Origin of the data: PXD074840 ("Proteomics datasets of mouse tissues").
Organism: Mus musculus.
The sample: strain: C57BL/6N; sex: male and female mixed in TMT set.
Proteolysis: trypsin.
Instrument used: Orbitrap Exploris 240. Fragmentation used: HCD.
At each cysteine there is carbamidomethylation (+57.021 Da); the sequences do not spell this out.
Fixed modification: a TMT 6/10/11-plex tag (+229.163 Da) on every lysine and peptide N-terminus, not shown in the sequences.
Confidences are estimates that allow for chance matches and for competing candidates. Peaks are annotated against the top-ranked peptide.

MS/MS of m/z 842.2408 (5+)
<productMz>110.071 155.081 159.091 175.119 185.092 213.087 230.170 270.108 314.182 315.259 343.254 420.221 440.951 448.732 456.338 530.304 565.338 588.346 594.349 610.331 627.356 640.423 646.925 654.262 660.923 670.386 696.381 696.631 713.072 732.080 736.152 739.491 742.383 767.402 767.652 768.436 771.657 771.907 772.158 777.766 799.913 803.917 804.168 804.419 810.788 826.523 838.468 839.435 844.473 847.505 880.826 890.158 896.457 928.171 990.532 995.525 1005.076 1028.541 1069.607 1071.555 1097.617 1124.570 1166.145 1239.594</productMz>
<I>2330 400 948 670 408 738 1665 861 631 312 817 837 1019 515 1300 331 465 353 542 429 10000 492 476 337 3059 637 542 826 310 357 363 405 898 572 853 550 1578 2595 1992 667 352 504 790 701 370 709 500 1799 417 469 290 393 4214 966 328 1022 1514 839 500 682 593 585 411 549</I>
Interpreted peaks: immonium H = 110.071, int GP = 155.081, immonium W = 159.091, y1 = 175.119, int PS = 185.092, int PD = 213.087, cleaved tag = 230.170, int GPD = 270.108, y5++ = 314.182, a1 = 315.259, b1 = 343.254, y7++ = 420.221, b8+++ = 440.951, y8++ = 448.732, b2 = 456.338, y4 = 530.304, b11+++ = 565.338, b12+++ = 594.349, y5-NH3 = 610.331, y5 = 627.356, b4 = 640.423, b8++ = 660.923, b14+++ = 670.386, b15+++ = 713.072, b16+++ = 732.080, b5 = 739.491, y6 = 742.383, b17+++ = 777.766, b18+++ = 810.788, b6 = 826.523, y7 = 839.435, b19+++ = 844.473, b11++ = 847.505, b20+++ = 890.158, y8 = 896.457, b21+++ = 928.171, y9 = 995.525, b14++ = 1005.076, b23+++ = 1028.541, b24+++ = 1071.555, b16++ = 1097.617, y10 = 1124.570, b17++ = 1166.145, y11 = 1239.594
Candidates:
1. ILPSVSHKPFESIDQGHVTHNWDEVGPDPNQLR - high, 99%
PTMs: only the fixed ones
Theoretical neutral mass: 4206.1652 Da
Mass error: +0.6 ppm
Backbone bonds with an ion: 25 of 32
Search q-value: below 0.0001
Protein match: Homogentisate 1,2-dioxygenase (Hgd, O09173)
Species: Mus musculus
Order taken from the database: P3-S4, H7-K8, P9-E11, I13-D14, N30-L32